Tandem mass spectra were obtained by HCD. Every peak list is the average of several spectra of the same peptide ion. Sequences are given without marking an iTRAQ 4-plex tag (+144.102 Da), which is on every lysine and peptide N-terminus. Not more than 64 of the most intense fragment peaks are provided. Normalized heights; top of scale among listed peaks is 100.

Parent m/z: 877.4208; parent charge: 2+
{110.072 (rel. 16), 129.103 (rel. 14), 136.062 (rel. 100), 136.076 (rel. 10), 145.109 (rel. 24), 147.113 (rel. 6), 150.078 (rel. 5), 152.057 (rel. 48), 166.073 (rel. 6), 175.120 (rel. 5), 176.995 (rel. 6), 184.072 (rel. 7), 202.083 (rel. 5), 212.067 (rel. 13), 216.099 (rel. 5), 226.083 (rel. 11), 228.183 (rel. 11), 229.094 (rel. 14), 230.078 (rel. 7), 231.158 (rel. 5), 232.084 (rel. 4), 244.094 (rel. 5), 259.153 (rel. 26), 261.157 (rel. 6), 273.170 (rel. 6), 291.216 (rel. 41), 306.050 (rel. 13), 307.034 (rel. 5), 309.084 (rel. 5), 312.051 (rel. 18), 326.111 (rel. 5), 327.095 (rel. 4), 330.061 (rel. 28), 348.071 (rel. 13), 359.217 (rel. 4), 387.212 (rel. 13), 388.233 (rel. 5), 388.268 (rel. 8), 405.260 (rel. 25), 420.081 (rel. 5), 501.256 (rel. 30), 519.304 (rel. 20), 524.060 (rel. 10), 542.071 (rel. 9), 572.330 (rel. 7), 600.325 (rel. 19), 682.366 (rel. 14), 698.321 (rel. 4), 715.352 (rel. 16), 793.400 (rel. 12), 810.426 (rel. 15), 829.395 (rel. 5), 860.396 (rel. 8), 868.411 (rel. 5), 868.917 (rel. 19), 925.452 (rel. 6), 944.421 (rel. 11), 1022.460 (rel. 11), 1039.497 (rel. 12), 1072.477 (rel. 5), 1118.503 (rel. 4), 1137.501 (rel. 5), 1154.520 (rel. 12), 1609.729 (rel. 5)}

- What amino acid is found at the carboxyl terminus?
  Lysine, symbol K.

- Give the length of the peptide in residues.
  Its length is 12 residues.

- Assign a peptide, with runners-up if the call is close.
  {"NQNVDNDQYNNK": "99%"}

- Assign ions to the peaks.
  136.076 is immonium Y; 145.109 is tag ion; 202.083 is internal-DN-CO; 216.099 is internal-DQ-CO; 229.094 is internal-NN; 230.078 is internal-DN; 231.158 is a1; 244.094 is internal-DQ; 259.153 is b1; 291.216 is y1; 359.217 is a2; 387.212 is b2; 388.233 is y2-NH3; 405.260 is y2; 501.256 is b3; 519.304 is y3; 572.330 is a4; 600.325 is b4; 682.366 is y4; 698.321 is b5-NH3; 715.352 is b5; 793.400 is y5-NH3; 810.426 is y5; 829.395 is b6; 868.411 is precursor-H2O^2+; 868.917 is precursor-NH3^2+; 925.452 is y6; 944.421 is b7; 1022.460 is y7-NH3; 1039.497 is y7; 1072.477 is b8; 1137.501 is y8-NH3; 1154.520 is y8

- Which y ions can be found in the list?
  y1, y2, y3, y4, y5, y6, y7 and y8.